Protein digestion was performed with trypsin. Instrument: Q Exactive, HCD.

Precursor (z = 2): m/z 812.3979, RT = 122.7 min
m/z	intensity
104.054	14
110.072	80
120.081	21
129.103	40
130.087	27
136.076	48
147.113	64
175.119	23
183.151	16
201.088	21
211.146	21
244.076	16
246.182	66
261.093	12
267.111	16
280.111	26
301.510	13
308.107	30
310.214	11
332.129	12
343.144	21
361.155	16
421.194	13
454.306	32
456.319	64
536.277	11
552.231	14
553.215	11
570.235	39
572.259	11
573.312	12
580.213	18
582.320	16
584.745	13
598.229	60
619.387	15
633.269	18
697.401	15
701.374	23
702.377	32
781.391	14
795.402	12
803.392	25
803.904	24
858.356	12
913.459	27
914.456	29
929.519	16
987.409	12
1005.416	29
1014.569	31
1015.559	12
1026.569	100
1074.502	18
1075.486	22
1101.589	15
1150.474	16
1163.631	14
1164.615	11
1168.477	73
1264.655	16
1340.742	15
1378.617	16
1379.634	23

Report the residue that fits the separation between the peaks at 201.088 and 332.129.
The interval measures 131.041 and matches methionine (M), residue mass 131.040.

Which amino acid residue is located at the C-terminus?
Lysine [K].

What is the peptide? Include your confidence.
EAMEHPYFYPIVK
Match confidence: 99%

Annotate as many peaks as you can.
104.05: Imm-M
110.07: Imm-H
120.08: Imm-F
129.10: y1-H2O
130.09: y1-NH3
136.08: Imm-Y
147.11: y1
183.15: int PI-CO
201.09: b2
211.15: int PI
246.18: y2
261.09: int ME
267.11: int EH
310.21: int PIV
332.13: b3
456.32: y4
570.24: a5
580.21: b5-H2O
582.32: y9^2
584.75: b9^2
598.23: b5
619.39: y5
633.27: b10^2
781.39: int PYFYPI
803.39: precursor-H2O^2
858.36: b7
929.52: y7
987.41: b8-H2O
1005.42: b8
1026.57: y8
1150.47: b9-H2O
1163.63: y9
1168.48: b9
1378.62: b11

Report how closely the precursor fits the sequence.
By calculation the m/z is 812.3974, which means an error of +0.6 ppm.

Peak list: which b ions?
b2, b3, b5, b7, b8, b9, b10 and b11.

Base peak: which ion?
The signal at m/z 1026.569 is annotated y8: the last 8 residues (PYFYPIVK), charge 1+.

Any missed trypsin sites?
No missed cleavages.